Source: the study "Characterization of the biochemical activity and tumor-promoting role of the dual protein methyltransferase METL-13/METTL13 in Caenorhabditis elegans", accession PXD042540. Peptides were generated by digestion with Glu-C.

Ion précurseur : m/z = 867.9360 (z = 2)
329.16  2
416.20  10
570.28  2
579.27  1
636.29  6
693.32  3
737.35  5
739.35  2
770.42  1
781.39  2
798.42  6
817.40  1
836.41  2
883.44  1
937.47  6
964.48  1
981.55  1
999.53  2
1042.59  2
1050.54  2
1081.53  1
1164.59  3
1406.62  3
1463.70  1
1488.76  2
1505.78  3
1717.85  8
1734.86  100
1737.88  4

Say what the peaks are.
1734.86: parent, 798.42: b7, 937.47: y9, 636.29: y6, 737.35: y7, 1505.78: y14, 1164.59: y11, 1488.76: y14-NH3, 781.39: b7-NH3, 1050.54: y10, 836.41: y8, 579.27: y5, 817.40: y15^2

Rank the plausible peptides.
TQVNQNITVTGYPGDK 99%

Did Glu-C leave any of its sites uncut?
Missed cleavages: none.

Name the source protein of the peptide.
Glutamyl endopeptidase (sspA, P0C1U8, Staphylococcus aureus), residues 191 to 206.